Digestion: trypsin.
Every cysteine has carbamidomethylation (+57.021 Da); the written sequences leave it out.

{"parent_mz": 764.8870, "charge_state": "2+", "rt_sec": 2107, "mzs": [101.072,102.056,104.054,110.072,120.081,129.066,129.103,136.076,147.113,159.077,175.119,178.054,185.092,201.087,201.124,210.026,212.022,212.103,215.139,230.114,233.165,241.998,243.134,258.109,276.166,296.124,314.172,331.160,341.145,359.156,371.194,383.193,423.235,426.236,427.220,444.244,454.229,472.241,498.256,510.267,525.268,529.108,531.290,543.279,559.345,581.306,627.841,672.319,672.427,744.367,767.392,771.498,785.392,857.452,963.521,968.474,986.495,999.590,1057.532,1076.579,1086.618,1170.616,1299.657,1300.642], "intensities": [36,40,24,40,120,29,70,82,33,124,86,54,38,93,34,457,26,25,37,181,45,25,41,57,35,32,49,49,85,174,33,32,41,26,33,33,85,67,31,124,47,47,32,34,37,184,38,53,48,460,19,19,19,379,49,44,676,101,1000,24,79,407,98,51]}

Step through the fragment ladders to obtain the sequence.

With a charge of 2+, the precursor at m/z 764.8870 amounts to 1527.759 Da as a neutral molecule.

For the y series, read from the C-terminus and start from water plus a proton (19.018):
y1 175.119: +156.101 = R
y2 276.166: +101.047 = T
y3 423.235: +147.069 = F
y4 510.267: +87.032 = S
y5 581.306: +71.039 = A
y6 744.367: +163.061 = Y
y7 857.452: +113.085 = L/I
y8 986.495: +129.043 = E
y9 1057.532: +71.037 = A
y10 1170.616: +113.084 = L/I
y11 1299.657: +129.041 = E
From the last y ion up to MH+: 229.11 = a gap consistent with Q + T

b ions, from the N-terminus, starting at a proton (1.007):
b2 159.077: +158.070 = a gap consistent with A + S, or G + T
b3 230.114: +71.037 = A
b4 359.156: +129.042 = E
b5 472.241: +113.085 = L/I
b6 543.279: +71.038 = A
b7 672.319: +129.040 = E

What the steps support is {158.070}AELAELYASFTR; they leave the rest open. Read L as L or I.

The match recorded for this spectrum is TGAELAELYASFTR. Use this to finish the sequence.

Gap 158.070 -> TG (158.069)
Peptide mass: 1527.757 Da (calculated).

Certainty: confident
Peak assignments:
- y1 +R, 175.119
- y2 +T, 276.166
- y3 +F, 423.235
- y4 +S, 510.267
- y5 +A, 581.306
- y6 +Y, 744.367
- y7 +L, 857.452
- y8 +E, 986.495
- y9 +A, 1057.532
- y10 +L, 1170.616
- y11 +E, 1299.657
- b2 +TG, 159.077
- b3 +A, 230.114
- b4 +E, 359.156
- b5 +L, 472.241
- b6 +A, 543.279
- b7 +E, 672.319
- b3-H2O, 212.103
- b4-H2O, 341.145
- b5-H2O, 454.229
- b6-H2O, 525.268
- b8-H2O, 767.392
- a4, 331.160
- a5, 444.244
- int. GA-CO, 101.072
- int. GA, 129.066
- int. AE, 201.087
- int. EL-CO, 215.139
- int. EL, 243.134
- int. GAE, 258.109
- int. AEL, 314.172
- int. GAEL, 371.194
- imm(E), 102.056
- imm(F), 120.081
- imm(Y), 136.076